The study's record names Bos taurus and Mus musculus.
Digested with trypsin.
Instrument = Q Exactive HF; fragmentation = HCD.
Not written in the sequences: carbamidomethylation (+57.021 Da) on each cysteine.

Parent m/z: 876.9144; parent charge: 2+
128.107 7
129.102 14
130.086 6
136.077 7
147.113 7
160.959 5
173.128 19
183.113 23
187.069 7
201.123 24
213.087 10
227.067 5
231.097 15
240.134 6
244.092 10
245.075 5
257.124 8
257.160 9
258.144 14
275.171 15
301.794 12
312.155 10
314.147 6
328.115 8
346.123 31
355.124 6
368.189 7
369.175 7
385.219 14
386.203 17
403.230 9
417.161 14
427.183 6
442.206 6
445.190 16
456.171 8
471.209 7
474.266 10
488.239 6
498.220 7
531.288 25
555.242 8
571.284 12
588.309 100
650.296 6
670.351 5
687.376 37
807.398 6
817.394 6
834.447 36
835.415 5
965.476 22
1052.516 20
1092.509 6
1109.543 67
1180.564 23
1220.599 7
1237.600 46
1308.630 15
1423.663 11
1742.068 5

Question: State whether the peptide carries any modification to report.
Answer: Nope.

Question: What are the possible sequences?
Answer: VTEDAGAGSMFVGGAQQK, probability 99%

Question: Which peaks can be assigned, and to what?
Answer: 129.10 is y1-18; 130.09 is y1-17; 147.11 is y1; 173.13 is a2; 183.11 is b2-18; 187.07 is DA internal; 201.12 is b2; 213.09 is TE-18 internal; 227.07 is ED-18 internal; 231.10 is TE internal; 244.09 is DAG internal; 245.08 is ED internal; 257.12 is QQ internal; 257.16 is y2-18; 258.14 is y2-17; 275.17 is y2; 312.16 is b3-18; 314.15 is GGAQ internal; 328.12 is TED-18 internal; 346.12 is TED internal; 385.22 is y3-18; 386.20 is y3-17; 403.23 is y3; 417.16 is TEDA internal; 427.18 is b4-18; 445.19 is b4; 474.27 is y4; 498.22 is b5-18; 531.29 is y5; 555.24 is b6-18; 571.28 is y6-17; 588.31 is y6; 670.35 is y7-17; 687.38 is y7; 834.45 is y8; 965.48 is y9; 1052.52 is y10; 1092.51 is y11-17; 1109.54 is y11; 1180.56 is y12; 1237.60 is y13; 1308.63 is y14; 1423.66 is y15